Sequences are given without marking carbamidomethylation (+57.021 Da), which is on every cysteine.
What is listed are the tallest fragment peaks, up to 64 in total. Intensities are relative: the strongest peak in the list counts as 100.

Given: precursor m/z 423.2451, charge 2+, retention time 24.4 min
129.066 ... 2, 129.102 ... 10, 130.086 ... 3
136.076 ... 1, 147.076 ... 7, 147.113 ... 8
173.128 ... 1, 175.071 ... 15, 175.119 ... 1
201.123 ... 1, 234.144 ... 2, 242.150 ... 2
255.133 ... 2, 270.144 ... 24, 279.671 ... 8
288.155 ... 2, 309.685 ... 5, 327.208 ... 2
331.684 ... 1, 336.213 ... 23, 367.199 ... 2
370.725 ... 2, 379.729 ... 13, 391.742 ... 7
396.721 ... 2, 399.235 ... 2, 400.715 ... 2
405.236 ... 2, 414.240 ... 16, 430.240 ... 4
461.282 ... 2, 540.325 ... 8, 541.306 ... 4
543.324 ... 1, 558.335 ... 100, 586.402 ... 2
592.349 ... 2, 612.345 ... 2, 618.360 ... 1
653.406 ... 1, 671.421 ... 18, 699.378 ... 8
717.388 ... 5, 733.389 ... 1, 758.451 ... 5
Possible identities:
1. SSLPRASK	firm, 99%
Mods: none
Elemental formula: C35H64N12O12
Theoretical neutral mass: 844.4767 Da
Precursor error: -1.2 ppm
Share of listed intensity explained: 86%
Backbone bonds with an ion: 7 of 7
Precursor neutral mass: 844.476 Da
Explained peaks: 129.102 y1-H2O, 130.086 y1-NH3, 147.076 a2, 147.113 y1, 173.128 SL-CO internal, 175.071 b2, 201.123 SL internal, 234.144 y2, 270.144 b3-H2O, 279.671 y5++, 288.155 b3, 327.208 y6-H2O++, 336.213 y6++, 367.199 b4-H2O, 370.725 y7-H2O++, 379.729 y7++, 414.240 parent-H2O++, 461.282 y4, 540.325 y5-H2O, 541.306 b5, 558.335 y5, 612.345 b6, 653.406 y6-H2O, 671.421 y6, 699.378 b7, 758.451 y7

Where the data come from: The sample: run type: standard. MS/MS fragmentation: HCD. Origin: chemical peptide synthesis.